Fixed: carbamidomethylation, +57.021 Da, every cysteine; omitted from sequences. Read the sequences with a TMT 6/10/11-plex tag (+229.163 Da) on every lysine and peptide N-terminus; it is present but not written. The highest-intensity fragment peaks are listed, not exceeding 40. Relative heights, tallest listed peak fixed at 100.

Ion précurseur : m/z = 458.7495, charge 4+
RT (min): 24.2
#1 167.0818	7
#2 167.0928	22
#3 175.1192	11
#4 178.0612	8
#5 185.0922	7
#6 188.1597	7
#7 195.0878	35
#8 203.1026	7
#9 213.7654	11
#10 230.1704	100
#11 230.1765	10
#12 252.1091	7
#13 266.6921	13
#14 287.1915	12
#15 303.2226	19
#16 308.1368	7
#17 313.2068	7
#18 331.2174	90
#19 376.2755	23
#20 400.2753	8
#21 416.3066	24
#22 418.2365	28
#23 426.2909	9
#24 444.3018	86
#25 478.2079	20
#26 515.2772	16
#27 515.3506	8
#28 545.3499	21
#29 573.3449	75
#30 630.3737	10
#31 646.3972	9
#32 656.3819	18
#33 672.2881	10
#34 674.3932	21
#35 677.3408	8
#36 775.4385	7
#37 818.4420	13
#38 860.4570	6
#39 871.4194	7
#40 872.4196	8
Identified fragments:
y1 +K	376.2755
y2++ +R	266.6921
y5++ +GMD	418.2365
y7++ +GH	515.2772
b1 +T	331.2174
b2 +L	444.3018
b3 +E	573.3449
b4 +T	674.3932
b6 +EG	860.4570
y2-NH3	515.3506
y3-NH3	630.3737
y5-NH3	818.4420
b2-H2O	426.2909
b4-H2O	656.3819
a1	303.2226
a2	416.3066
a3	545.3499
a4	646.3972
internal GH-CO	167.0928
internal GH	195.0878
internal GHG	252.1091
cleaved tag	230.1704
Putative IDs:
1. TLETEGHGMDRK	firm, 99%
Modified residues: only the fixed ones; Elemental formula: C71[13C]8H132N20[15N]2O25S; Theoretical neutral mass: 1830.9664 Da; Mass error: +1.4 ppm; Share of listed intensity explained: 80%; Bonds covered: 9 of 11; Residues whose order the peaks leave open: G8-D10

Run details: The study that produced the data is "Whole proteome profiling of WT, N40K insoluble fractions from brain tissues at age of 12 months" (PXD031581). Material from Mus musculus was analysed. Sample details: run type: fraction series; material: hippocampus; time: 12 months of age; extract: RIPA-insoluble fraction (8 M urea, 2% SDS); tmt mix: wild type and N40K transgenic; fraction: 35. Proteins were digested with trypsin. Fragmentation was carried out by HCD, with Q Exactive HF as the instrument.